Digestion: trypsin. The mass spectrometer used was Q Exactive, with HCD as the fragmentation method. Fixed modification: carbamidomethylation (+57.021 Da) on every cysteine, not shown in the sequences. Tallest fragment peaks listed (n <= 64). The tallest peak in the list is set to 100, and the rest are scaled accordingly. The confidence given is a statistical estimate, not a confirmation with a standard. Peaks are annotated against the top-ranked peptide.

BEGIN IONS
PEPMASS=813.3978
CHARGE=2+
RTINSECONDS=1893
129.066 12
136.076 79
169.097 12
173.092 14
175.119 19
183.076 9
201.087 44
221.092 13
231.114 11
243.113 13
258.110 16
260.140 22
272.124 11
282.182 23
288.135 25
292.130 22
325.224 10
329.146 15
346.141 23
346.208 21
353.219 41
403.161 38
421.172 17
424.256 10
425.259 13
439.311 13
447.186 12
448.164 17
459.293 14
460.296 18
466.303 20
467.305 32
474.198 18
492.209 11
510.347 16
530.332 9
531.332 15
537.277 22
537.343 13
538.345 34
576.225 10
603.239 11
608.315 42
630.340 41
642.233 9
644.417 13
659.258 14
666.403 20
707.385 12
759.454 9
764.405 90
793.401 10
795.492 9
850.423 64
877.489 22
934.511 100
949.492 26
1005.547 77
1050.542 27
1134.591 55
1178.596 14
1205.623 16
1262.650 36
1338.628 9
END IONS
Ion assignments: 175.119 (y1), 537.277 (y5), 608.315 (y6), 707.385 (y7), 764.405 (y8), 877.489 (y9), 934.511 (y10), 1005.547 (y11), 1134.591 (y12), 1205.623 (y13), 1262.650 (y14), 201.087 (b2), 421.172 (b4), 492.209 (b5), 183.076 (b2-H2O), 346.141 (b3-H2O), 403.161 (b4-H2O), 474.198 (b5-H2O), 603.239 (b6-H2O), 173.092 (a2), 129.066 (internal GA), 221.092 (internal YG), 258.110 (internal GAE), 272.124 (internal AEA), 292.130 (internal AYG), 329.146 (internal GAEA), 136.076 (imm Y)
Putative IDs:
  EAYGAEAGLGVAGTGFR | 99%
Modified residues: none
Calculated mass: 1624.7845 Da
Share of listed intensity explained: 55%
Bond coverage: 12 of 16
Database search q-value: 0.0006
Precursor neutral mass: 1624.781 Da